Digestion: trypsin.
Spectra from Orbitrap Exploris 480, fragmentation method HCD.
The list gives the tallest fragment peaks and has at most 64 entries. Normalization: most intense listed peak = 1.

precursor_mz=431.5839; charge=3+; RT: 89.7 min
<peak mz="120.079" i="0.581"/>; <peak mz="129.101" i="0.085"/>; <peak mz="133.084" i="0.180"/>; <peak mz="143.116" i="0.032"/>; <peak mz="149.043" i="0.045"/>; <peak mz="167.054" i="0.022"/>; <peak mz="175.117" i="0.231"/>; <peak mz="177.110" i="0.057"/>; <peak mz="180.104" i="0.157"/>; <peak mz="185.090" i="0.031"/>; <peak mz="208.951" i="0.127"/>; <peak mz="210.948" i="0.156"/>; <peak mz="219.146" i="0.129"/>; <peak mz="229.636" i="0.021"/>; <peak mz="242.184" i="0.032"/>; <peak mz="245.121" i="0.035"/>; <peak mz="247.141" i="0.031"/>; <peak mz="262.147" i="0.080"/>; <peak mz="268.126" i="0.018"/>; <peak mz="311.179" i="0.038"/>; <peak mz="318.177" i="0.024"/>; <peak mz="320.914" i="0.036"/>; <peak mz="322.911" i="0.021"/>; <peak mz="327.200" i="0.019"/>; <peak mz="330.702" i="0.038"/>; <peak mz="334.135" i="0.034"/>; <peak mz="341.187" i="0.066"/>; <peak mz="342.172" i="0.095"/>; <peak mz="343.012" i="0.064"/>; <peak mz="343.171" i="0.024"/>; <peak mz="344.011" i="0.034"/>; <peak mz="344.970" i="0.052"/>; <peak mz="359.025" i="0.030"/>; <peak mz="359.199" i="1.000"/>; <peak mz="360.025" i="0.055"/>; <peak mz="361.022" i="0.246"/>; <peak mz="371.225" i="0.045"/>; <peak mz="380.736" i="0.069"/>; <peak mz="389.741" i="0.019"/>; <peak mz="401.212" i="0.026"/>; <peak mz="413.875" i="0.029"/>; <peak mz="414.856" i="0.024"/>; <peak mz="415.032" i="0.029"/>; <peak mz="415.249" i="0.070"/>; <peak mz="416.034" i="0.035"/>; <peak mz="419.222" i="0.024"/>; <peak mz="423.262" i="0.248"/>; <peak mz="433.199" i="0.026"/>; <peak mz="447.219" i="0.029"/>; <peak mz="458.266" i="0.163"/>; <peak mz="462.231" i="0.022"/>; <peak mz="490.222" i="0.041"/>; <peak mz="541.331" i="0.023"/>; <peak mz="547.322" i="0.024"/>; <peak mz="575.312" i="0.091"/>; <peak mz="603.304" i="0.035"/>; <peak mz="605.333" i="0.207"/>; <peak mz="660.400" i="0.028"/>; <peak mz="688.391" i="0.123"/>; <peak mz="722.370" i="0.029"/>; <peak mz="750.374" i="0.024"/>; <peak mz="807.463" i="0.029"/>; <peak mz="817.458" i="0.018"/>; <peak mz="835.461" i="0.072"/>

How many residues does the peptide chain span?
Length: 11 residues.

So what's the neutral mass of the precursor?
Using (m/z − 1.00728) × 3, the mass is 1291.730 Da.

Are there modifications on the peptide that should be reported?
Nope.

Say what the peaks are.
* 175.117 = y1 +R
* 262.147 = y2 +S
* 359.199 = y3 +P
* 180.104 = y3(2+)
* 458.266 = y4 +V
* 229.636 = y4(2+)
* 605.333 = y5 +F
* 242.184 = b2 +LK
* 371.225 = b3 +E
* 575.312 = b5 +FG
* 688.391 = b6 +I
* 835.461 = b7 +F
* 245.121 = y2-17
* 341.187 = y3-18
* 342.172 = y3-17
* 177.110 = b3-18(2+)
* 817.458 = b7-18
* 660.400 = a6
* 807.463 = a7
* 185.090 = int. PS
* 219.146 = int. FV-28
* 247.141 = int. FV
* 318.177 = int. FGI
* 334.135 = int. EFG
* 447.219 = int. EFGI
* 462.231 = int. KEFG
* 120.079 = Imm-F

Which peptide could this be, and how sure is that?
- LKEFGIFVPSR	confident

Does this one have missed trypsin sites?
Yes: after K2 (1 in all).

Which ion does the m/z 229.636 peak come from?
m/z 229.636: y4(2+), the last 4 residues (VPSR), charge 2+.

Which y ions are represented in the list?
y1, y2, y3, y4 and y5.